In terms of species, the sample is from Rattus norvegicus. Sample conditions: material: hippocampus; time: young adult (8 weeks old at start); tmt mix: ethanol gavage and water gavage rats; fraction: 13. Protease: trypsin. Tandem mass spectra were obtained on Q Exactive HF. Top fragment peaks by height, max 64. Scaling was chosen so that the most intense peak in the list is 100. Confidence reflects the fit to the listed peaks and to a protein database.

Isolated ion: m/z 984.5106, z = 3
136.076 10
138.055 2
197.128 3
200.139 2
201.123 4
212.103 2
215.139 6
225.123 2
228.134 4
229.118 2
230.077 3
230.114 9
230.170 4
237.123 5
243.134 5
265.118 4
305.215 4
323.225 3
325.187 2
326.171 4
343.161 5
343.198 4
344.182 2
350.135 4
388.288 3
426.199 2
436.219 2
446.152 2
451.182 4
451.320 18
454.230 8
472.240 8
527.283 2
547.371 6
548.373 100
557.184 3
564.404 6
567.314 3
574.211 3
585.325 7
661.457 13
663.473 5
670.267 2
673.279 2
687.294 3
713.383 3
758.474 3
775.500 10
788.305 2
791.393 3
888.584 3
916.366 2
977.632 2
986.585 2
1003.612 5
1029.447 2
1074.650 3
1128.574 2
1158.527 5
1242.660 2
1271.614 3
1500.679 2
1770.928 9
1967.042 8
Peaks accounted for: 451.320 = y1+; 548.373 = y2+; 661.457 = y3+; 775.500 = y4+; 888.584 = y5+; 1003.612 = y6+; 1074.650 = y7+; 243.134 = b2+; 344.182 = b3+; 472.240 = b4+; 585.325 = b5+; 713.383 = b6+; 1158.527 = b10+; 1271.614 = b11+; 1500.679 = b13+; 758.474 = y4-NH3+; 986.585 = y6-NH3+; 225.123 = b2-H2O+; 326.171 = b3-H2O+; 454.230 = b4-H2O+; 567.314 = b5-H2O+; 215.139 = a2+; 200.139 = int(IN-CO); 201.123 = int(DI-CO); 212.103 = int(TQ-H2O); 228.134 = int(IN); 229.118 = int(DI); 230.077 = int(ND); 230.114 = int(TQ); 237.123 = int(TY-CO); 265.118 = int(TY); 325.187 = int(NLP); 343.161 = int(NDI); 343.198 = int(ITQ); 350.135 = int(YAD); 446.152 = int(DTND); 451.182 = int(TYAD); 136.076 = Y immonium; 305.215 = whole tag
ID: EITQIQDTNDINDITYADLNLPK(+304.21) [high]
Formula: C122[13C]7H208N30[15N]2O46 | Theoretical neutral mass: 2950.5096 Da | Precursor error: +0.1 ppm | Backbone bonds with an ion: 15 of 22 | Precursor neutral mass: 2950.510 Da